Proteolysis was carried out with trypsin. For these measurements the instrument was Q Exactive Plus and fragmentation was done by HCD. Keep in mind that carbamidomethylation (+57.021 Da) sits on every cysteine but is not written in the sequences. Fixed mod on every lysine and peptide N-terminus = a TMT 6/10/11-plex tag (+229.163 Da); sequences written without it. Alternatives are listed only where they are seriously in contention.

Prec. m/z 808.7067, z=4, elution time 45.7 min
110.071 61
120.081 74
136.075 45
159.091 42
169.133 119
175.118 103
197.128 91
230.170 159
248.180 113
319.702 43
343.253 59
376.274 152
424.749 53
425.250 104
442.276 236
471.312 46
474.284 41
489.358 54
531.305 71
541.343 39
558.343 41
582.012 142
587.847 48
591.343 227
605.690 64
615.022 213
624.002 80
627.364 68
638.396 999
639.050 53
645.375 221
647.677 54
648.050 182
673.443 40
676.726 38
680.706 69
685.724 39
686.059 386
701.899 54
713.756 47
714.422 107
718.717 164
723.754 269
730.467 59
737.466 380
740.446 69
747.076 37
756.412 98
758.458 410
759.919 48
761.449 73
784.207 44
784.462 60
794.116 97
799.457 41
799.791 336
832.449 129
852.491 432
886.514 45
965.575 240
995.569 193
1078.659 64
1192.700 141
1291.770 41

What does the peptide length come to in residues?
26 residues in total.

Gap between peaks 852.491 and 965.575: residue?
The separation is 113.084, consistent with leucine or isoleucine (L/I) at residue mass 113.084.

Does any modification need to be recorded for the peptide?
Yes. Present: phosphorylation on S8.

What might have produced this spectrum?
LQSSIPAS(ph)PQKGHAVNLLDVPVPVAR
ID confidence: near certain, 99%

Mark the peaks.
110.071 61 H immonium
120.081 74 ?
136.075 45 ?
159.091 42 ?
169.133 119 int VP-CO
175.118 103 y1
197.128 91 int VP
230.170 159 whole tag
248.180 113 ?
319.702 43 y6++
343.253 59 b1
376.274 152 ?
424.749 53 ?
425.250 104 y4-NH3
442.276 236 y4
471.312 46 b2
474.284 41 y9-H2O++
489.358 54 ?
531.305 71 ?
541.343 39 y5
558.343 41 b3
582.012 142 ?
587.847 48 y11-H2O++
591.343 227 ?
605.690 64 ?
615.022 213 ?
624.002 80 b13+++
627.364 68 b4-H2O
638.396 999 y6
639.050 53 ?
645.375 221 b4
647.677 54 b14+++
648.050 182 ?
673.443 40 ?
676.726 38 ?
680.706 69 b15+++
685.724 39 ?
686.059 386 ?
701.899 54 ?
713.756 47 y18+++
714.422 107 ?
718.717 164 b16+++
723.754 269 ?
730.467 59 a5
737.466 380 y7
740.446 69 b5-H2O
747.076 37 ?
756.412 98 b17+++
758.458 410 b5
759.919 48 ?
761.449 73 ?
784.207 44 p-H3PO4++++
784.462 60 p-H3PO4++++ iso1
794.116 97 ?
799.457 41 ?
799.791 336 ?
832.449 129 b19+++
852.491 432 y8
886.514 45 b13-H3PO4++
965.575 240 y9
995.569 193 b8-H3PO4
1078.659 64 y10
1192.700 141 y11
1291.770 41 y12

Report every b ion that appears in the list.
b1, b2, b3, b4, b5, b13, b14, b15, b16, b17 and b19.

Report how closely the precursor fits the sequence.
Theoretical m/z 808.7059; mass error +0.9 ppm.

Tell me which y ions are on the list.
y1, y4, y5, y6, y7, y8, y9, y10, y11, y12 and y18.